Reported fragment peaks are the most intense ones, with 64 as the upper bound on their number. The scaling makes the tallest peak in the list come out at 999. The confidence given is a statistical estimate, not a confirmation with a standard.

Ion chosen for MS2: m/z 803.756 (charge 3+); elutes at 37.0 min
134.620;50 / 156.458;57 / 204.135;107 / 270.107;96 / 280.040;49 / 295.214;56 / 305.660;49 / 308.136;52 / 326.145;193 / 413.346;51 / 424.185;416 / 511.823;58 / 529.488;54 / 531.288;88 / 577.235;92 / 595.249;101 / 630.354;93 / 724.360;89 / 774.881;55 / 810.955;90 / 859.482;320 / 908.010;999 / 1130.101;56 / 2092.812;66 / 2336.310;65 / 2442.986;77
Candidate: GGGPGPGDPPPSETHKLVVVGGGGVGK
Assignment confidence: fairly high, 90%
Modifications: none
Chemical formula: C105H169N31O34
Intensity explained: 76%
Bonds covered: 7 of 26
Protein's organism: Homo sapiens
Neutral mass: 2408.246 Da
Residues whose order the peaks leave open: G1-G5, P6-D8, P11-V19, G21-V25, G26-K27
Labelled peaks: 204.135 (y2), 270.107 (PGD internal), 308.136 (b5-H2O), 326.145 (b5), 424.185 (PGPGD internal), 531.288 (y7), 577.235 (b8-H2O), 595.249 (b8), 630.354 (y8), 810.955 (y17²⁺), 859.482 (y18²⁺), 908.010 (y19²⁺)

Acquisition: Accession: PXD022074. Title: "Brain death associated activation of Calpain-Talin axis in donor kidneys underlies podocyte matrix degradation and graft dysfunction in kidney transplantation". Sample source (organism): Homo sapiens. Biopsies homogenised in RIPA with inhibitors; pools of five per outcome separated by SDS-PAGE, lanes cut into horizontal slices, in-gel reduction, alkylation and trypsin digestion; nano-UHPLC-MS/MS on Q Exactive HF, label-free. The sample: run type: fraction series; material: kidney cortex biopsy, pooled; fraction: gel slice 19. The digestion used trypsin. Instrument of acquisition: Q Exactive HF.